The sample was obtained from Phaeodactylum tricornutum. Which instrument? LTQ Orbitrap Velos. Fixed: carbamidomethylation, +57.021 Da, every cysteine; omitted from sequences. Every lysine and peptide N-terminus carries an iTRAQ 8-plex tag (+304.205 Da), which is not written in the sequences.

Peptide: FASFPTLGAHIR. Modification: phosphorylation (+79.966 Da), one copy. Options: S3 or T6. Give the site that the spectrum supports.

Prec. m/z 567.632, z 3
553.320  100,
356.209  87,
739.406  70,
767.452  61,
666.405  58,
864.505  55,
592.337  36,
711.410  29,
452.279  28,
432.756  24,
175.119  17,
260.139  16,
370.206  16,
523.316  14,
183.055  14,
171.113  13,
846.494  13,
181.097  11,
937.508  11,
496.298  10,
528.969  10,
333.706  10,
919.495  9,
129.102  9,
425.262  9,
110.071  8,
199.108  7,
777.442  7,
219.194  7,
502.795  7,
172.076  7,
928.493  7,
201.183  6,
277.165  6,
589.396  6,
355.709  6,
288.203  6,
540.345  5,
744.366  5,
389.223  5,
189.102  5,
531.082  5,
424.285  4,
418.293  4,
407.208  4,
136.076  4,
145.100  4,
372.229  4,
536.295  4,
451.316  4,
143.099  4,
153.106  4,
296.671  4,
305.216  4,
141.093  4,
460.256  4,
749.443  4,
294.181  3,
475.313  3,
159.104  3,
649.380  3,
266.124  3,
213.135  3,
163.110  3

With the modification on S3 there is a fit to y8++ at 432.756, y7 at 767.452 and y8 at 864.505; with it on T6 there is not. The site turns out to be S3: FAS[Phospho]FPTLGAHIR.

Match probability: 99%
Labelled peaks: y1 175.12; y2 288.20; y3 425.26; y3++ 213.14; y4 496.30; y5 553.32; y5++ 277.17; y6 666.41; y6++ 333.71; y7 767.45; y8 864.51; y8++ 432.76; b1 452.28; b2 523.32; y5-NH3 536.30; y6-NH3 649.38; y7-H2O 749.44; y8-H2O 846.49; b3-H3PO4 592.34; b4-H3PO4 739.41; b6-H3PO4 937.51; a1 424.29; internal LG 171.11; internal PT-H2O 181.10; internal PT 199.11; internal GAH 266.12; imm(H) 110.07; tag ion 305.22